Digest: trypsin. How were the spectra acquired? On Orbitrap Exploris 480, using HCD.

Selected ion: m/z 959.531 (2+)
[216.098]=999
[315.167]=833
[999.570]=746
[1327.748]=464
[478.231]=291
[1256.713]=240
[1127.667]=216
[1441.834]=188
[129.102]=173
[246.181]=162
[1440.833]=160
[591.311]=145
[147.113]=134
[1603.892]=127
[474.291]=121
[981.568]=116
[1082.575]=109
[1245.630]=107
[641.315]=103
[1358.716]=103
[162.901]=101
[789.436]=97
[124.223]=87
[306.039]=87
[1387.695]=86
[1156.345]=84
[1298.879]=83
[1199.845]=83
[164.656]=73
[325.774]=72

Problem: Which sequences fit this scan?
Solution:
#1 SQVYIAEKPLSIDDIVK | secure

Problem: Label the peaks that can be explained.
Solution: 129.102 = y1-H2O+; 147.113 = y1+; 216.098 = b2+; 246.181 = y2+; 315.167 = b3+; 474.291 = y4+; 478.231 = b4+; 591.311 = b5+; 641.315 = int PLSIDD; 789.436 = y7+; 981.568 = y9-H2O+; 999.570 = y9+; 1127.667 = y10+; 1256.713 = y11+; 1327.748 = y12+; 1440.833 = y13+; 1441.834 = y13+ M+1; 1603.892 = y14+

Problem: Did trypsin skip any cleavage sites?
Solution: None present.

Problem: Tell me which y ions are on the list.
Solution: y1, y2, y4, y7, y9, y10, y11, y12, y13 and y14.

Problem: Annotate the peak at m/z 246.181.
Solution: At m/z 246.181 the ion is y2+, which denotes the last 2 residues (VK), charge 1+.

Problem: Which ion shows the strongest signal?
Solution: The ion b2+ gives the peak at m/z 216.098; it corresponds to the first 2 residues (SQ), charge 1+.